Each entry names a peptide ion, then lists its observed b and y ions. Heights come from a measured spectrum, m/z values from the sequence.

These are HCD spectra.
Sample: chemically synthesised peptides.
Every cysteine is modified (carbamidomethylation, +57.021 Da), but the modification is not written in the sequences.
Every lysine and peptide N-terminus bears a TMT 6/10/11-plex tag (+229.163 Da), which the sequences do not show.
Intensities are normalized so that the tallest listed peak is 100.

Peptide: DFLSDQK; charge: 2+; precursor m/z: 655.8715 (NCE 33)
345.197|40 "b1"
376.276|15 "y1"
492.266|27 "b2"
504.334|100 "y2"
605.350|25 "b3"
619.361|11 "y3"
692.382|10 "b4"
706.393|29 "y4"
807.409|80 "b5"
819.477|15 "y5"
935.467|8 "b6"
966.546|20 "y6"

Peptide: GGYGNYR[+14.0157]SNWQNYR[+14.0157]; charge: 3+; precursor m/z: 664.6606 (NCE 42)
189.135|100 "y1"
287.192|10 "b1"
344.213|21 "b2"
352.198|14 "y2"
466.241|19 "y3"
506.264|4 "b7++"
507.276|28 "b3"
549.780|3 "b8++"
564.298|34 "b4"
594.299|21 "y4"
606.802|23 "b9++"
678.341|62 "b5"
699.841|9 "b10++"
743.353|3 "y11++"
763.871|9 "b11++"
780.379|14 "y5"
820.892|6 "b12++"
841.404|13 "b6"
894.422|12 "y6"
981.454|29 "y7"

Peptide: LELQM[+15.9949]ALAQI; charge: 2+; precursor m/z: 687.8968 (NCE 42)
132.102|4 "y1"
260.160|5 "y2"
343.254|10 "b1"
472.297|51 "b2"
585.381|50 "b3"
713.440|100 "b4"
860.475|23 "b5"
903.497|4 "y8"
931.512|26 "b6"
1044.596|2 "b7"

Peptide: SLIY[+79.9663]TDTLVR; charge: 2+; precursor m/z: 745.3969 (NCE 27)
175.119|47 "y1"
274.187|12 "y2"
317.202|19 "b1"
387.271|9 "y3"
430.286|20 "b2"
488.319|100 "y4"
543.370|13 "b3"
786.400|7 "b4"
947.423|9 "y7"
1002.475|71 "b6"
1060.507|14 "y8"
1173.592|8 "y9"
1216.606|8 "b8"
1315.675|19 "b9"

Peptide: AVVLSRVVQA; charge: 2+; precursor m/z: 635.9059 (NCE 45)
218.114|11 "y2"
301.207|65 "b1"
317.182|3 "y3"
400.276|67 "b2"
416.250|1 "y4"
428.284|30 "b6++"
477.819|5 "b7++"
499.344|100 "b3"
527.353|6 "b8++"
572.352|4 "y5"
591.382|4 "b9++"
612.428|57 "b4"
659.383|8 "y6"
699.460|19 "b5"
772.468|9 "y7"
855.561|2 "b6"
871.536|13 "y8"
970.604|14 "y9"